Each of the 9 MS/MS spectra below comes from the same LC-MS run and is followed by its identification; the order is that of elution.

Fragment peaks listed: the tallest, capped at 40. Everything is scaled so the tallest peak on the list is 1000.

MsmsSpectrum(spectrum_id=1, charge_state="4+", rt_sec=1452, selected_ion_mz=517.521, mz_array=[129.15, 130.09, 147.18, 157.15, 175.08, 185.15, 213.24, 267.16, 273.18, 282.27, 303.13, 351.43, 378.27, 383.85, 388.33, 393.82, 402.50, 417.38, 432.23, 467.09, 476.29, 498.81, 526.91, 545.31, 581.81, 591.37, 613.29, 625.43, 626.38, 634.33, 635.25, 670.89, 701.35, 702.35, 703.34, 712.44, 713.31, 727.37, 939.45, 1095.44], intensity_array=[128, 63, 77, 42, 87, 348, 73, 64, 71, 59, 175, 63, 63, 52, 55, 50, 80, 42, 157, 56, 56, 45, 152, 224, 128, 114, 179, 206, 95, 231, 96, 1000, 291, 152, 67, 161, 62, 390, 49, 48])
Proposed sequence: HEEAISHFTQSVGVIEKR (confident)
Order not shown by the fragments: H1-E2, E3-A4, I5-H7, Q10-S11, V12-G13
Fragment matches: 157.15 y1-H2O | 175.08 y1 | 267.16 b2 | 273.18 y4^2 | 303.13 y2 | 402.50 b7^2 | 432.23 y3 | 467.09 b4 | 476.29 b8^2 | 526.91 b9^2 | 545.31 y4 | 581.81 b10-H2O^2 | 625.43 b11-H2O^2 | 634.33 b11^2 | 701.35 y6 or y12^2 | 712.44 b13^2

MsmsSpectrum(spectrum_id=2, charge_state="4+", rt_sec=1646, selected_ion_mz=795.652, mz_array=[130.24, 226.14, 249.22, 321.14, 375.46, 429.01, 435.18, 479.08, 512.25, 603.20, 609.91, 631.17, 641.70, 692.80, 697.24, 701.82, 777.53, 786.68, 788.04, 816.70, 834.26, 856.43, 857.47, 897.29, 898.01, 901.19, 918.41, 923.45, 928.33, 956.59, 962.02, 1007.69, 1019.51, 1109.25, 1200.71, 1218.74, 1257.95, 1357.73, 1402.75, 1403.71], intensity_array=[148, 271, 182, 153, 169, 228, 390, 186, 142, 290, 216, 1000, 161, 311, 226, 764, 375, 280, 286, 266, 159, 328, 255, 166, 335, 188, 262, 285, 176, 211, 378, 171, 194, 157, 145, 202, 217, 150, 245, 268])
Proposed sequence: RYDPVPQVTSNQYTQPSPVVVNHSTHTK (probable)
Order not shown by the fragments: R1-D3, P4-V5, P6-Q7, V8-S10, Y13-Q15, P16-S17, P18-V19, V21-K28
Fragment matches: 429.01 b7^2 | 435.18 b3 | 512.25 y9^2 | 609.91 y11^2 | 631.17 b5 | 641.70 y17^3 | 701.82 y13^2 | 816.70 y15^2 or b14-H2O^2 | 856.43 b7 | 898.01 y16^2 | 923.45 y8 | 962.02 y17^2 | 1019.51 y18^2 | 1200.71 y11-H2O | 1218.74 y11 | 1357.73 a12 | 1402.75 y13 | 1403.71 y13 13C

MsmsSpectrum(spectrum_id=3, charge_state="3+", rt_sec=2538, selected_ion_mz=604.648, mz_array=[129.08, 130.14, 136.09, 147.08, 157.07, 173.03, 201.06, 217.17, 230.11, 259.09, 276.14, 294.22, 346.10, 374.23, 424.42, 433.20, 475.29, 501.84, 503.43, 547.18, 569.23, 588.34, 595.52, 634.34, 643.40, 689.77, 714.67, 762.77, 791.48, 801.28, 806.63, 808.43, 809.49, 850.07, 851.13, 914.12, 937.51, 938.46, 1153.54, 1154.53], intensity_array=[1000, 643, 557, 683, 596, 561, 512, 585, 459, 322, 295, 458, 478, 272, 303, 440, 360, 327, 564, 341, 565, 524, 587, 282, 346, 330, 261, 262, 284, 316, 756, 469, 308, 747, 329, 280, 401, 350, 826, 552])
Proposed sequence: LSSEELSEEGYLTKVK (confident)
Order not shown by the fragments: S7-E8, G10-Y11, K14-V15
Fragment matches: 129.08 y1-H2O | 136.09 immonium Y | 147.08 y1 | 173.03 a2 | 201.06 b2 | 374.23 y3 | 475.29 y4 | 588.34 y5 | 634.34 y11^2 | 762.77 y13^2 | 791.48 y7-NH3 | 806.63 y14^2 | 808.43 y7 | 809.49 y7 13C | 850.07 y15^2 | 937.51 y8 | 1153.54 y10 | 1154.53 y10 13C

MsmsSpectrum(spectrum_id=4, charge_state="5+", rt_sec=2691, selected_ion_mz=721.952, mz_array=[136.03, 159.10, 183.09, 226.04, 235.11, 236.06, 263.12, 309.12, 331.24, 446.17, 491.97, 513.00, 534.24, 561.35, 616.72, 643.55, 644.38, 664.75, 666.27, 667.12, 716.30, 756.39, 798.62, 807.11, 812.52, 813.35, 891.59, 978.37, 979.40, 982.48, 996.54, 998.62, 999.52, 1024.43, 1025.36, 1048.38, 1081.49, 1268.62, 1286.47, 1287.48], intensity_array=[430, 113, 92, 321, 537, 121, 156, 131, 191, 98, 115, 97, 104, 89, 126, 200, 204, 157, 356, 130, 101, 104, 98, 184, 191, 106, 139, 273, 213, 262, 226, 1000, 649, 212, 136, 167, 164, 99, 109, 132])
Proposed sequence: YVGGSDRDQPPNPQVPASQCNQWVGITHKDVGR (probable)
Order not shown by the fragments: Y1-V2, G3-Q9, P10-N12, P13-Q14, P16-Q19, C20-W23, G25-I26, T27-K29, V31-R33
Fragment matches: 136.03 immonium Y | 159.10 immonium W | 235.11 a2 | 263.12 b2 | 331.24 y3 | 446.17 y4 | 491.97 y9^2 | 666.27 y18^3 | 756.39 b14^2 | 807.11 y14^2 | 812.52 y7 | 813.35 y7 13C | 978.37 b9 | 979.40 b9 13C | 982.48 y9 | 998.62 y18^2 | 1081.49 y10 | 1268.62 b12-H2O | 1286.47 b12

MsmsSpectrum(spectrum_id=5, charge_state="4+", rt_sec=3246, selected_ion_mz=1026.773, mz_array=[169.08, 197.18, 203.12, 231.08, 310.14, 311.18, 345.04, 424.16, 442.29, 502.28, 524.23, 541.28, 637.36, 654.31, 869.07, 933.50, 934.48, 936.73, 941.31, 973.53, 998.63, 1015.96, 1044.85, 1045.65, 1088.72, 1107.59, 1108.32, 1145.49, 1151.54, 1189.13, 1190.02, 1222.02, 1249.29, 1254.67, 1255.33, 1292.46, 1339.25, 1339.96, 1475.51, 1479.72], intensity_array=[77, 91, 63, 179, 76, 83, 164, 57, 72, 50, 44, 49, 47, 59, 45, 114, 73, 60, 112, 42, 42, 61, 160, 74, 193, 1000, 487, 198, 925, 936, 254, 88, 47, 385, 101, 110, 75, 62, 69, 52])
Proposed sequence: TENPVLMGMSSQNGQLRGPLKPNAGPGGGGTQTQQINQLK (probable)
Order not shown by the fragments: T1-E2, Q12-K21, P22-I36, N37-K40
Fragment matches: 203.12 a2 | 231.08 b2 | 345.04 b3 | 424.16 b4-H2O | 442.29 b4 | 502.28 y4 | 524.23 b5-NH3 | 541.28 b5 | 637.36 b6-NH3 | 654.31 b6 | 933.50 y19^2 | 973.53 b9 | 1044.85 y31^3 or b32^3 | 1088.72 y32^3 | 1107.59 y33^3 | 1222.02 y36^3 | 1292.46 y38^3 | 1479.72 y29^2

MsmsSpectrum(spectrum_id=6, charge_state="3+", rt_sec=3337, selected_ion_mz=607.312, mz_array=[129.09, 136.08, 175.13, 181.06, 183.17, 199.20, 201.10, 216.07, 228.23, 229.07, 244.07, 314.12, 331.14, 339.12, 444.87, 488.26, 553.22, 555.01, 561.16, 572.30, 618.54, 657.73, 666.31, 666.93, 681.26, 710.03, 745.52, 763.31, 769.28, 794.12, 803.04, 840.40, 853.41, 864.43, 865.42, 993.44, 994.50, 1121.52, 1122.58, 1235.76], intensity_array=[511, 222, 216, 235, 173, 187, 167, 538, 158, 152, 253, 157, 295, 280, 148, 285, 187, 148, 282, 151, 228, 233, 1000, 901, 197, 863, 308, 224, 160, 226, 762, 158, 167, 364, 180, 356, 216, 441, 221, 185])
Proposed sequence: SQDASPLQETFKAIER (confident)
Order not shown by the fragments: S1-Q2, P6-L7, F11-K12, A13-E15
Fragment matches: 175.13 y1 | 216.07 b2 | 314.12 b3-NH3 | 331.14 b3 | 444.87 y11^3 | 488.26 y4 | 561.16 y9^2 | 666.31 y11^2 | 681.26 b7-H2O | 710.03 y12^2 | 745.52 y13^2 | 763.31 y6 | 794.12 y14-H2O^2 | 803.04 y14^2 | 864.43 y7 | 865.42 y7 13C | 993.44 y8 | 994.50 y8 13C | 1121.52 y9 | 1122.58 y9 13C

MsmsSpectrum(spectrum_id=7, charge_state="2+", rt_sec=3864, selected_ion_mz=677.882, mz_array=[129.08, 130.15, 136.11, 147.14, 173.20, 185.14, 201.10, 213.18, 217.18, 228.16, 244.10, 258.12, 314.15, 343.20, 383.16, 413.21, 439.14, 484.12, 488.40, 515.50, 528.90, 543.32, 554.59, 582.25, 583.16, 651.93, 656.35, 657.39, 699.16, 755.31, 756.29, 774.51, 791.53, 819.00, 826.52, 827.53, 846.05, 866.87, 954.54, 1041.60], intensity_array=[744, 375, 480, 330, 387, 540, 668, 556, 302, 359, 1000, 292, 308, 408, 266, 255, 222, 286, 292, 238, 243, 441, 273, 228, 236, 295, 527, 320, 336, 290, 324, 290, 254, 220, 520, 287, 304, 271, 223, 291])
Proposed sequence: EALSQAVLAEVPK (confident)
Order not shown by the fragments: E1-A2, A9-E10
Fragment matches: 129.08 y1-H2O | 147.14 y1 | 173.20 a2 | 201.10 b2 | 244.10 y2 | 314.15 b3 | 343.20 y3 | 383.16 b4-H2O | 543.32 y5 | 582.25 b6-H2O | 656.35 y6 | 755.31 y7 | 826.52 y8 | 827.53 y8 13C | 954.54 y9 | 1041.60 y10

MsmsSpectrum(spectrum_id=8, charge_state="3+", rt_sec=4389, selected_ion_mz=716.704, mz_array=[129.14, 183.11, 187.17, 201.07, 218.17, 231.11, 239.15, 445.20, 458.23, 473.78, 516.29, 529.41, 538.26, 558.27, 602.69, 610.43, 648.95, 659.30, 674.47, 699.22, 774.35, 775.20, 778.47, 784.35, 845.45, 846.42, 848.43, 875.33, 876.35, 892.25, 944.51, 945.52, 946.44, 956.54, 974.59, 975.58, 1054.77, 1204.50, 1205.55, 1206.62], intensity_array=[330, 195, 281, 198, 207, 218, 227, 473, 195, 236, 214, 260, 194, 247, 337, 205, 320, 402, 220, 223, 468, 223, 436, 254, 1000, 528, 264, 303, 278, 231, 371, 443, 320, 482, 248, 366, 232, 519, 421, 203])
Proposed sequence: VSSGRDLGCVTEVADTLGAVAK (confident)
Order not shown by the fragments: V1-S2, S3-C9, V10-T11, G18-V20, A21-K22
Fragment matches: 129.14 y1-H2O | 187.17 b2 | 201.07 y2-NH3 | 218.17 y2 | 445.20 y5 | 529.41 b11-H2O^2 | 538.26 b11^2 | 558.27 y6 | 602.69 b12^2 | 659.30 y7 | 774.35 y8 | 775.20 y8 13C | 845.45 y9 | 846.42 y9 13C | 875.33 b9 | 944.51 y10 | 1204.50 b12 | 1205.55 b12 13C

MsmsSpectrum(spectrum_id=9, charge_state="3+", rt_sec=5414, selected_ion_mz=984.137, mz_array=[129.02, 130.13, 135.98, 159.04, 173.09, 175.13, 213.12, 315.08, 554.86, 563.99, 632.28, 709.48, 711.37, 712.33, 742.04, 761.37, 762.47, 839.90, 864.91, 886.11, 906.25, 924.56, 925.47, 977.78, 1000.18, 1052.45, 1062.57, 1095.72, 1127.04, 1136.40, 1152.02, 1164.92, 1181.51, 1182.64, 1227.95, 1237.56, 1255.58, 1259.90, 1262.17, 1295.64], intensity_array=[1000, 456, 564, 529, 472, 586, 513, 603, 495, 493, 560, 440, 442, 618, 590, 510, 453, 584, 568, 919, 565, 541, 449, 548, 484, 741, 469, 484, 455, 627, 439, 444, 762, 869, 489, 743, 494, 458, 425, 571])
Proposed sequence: TGRPGIEPNEGFWSQLEQYEESLQR (probable)
Order not shown by the fragments: T1-R3, P4-E7, P8-G11, W13-L16, E21-Q24
Fragment matches: 135.98 immonium Y | 175.13 y1 | 315.08 b3 | 554.86 b11^2 | 632.28 y5 | 711.37 b7 | 761.37 y6 | 924.56 y7 | 1052.45 y8 | 1095.72 b19^2 | 1181.51 y9 | 1255.58 b12

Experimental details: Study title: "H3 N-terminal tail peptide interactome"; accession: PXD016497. The sample was prepared from Xenopus laevis. Recorded for this sample: material: egg extract; extract: biotinylated H3.3 N-terminal tail peptide pull-down, streptavidin beads. Proteins were cut into peptides with trypsin. Precursors were fragmented using HCD; instrument: Orbitrap Fusion. Fragment m/z values are accurate only to about 0.5.